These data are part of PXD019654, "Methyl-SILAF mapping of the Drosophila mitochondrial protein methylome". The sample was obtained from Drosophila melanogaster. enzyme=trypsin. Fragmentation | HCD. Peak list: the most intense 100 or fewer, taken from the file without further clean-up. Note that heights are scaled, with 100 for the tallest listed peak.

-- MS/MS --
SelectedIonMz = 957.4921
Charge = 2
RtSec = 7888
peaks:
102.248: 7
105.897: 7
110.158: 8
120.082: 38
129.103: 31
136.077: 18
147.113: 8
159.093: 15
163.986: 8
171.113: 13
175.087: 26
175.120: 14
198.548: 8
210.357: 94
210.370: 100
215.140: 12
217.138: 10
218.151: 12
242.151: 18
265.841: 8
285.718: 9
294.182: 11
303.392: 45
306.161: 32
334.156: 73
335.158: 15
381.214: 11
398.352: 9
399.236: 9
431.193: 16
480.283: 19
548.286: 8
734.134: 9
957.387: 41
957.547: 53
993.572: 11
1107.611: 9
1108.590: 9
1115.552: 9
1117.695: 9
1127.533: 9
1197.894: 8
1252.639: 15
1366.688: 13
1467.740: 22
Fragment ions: y1 at 147.11 | y2 at 218.15 | y3 at 381.21 | y4 at 480.28 | y9 at 993.57 | y10 at 1108.59 | y12 at 1252.64 | y13 at 1366.69 | y14 at 1467.74 | b2 at 334.16 | b4 at 548.29 | y1-H2O at 129.10 | a2 at 306.16 | immonium F at 120.08 | immonium Y at 136.08 | immonium W at 159.09 | b2 13C at 335.16
Match: FWITNGSDADTLIVYAK
Estimated probability: 0.99
Formula: C89H132N20O27 | Theoretical neutral mass: 1912.9571 Da | Error: +6.6 ppm | Share of listed intensity explained: 38% | Backbone bonds with an ion: 10 of 16 | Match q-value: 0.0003 | Source protein: Isovaleryl-CoA dehydrogenase, mitochondrial (Ivd, Q9VSL9) | Protein positions: 191-207 | Species: Drosophila melanogaster | Residues the ladder does not order: F1-W2, G6-S7, A9-I13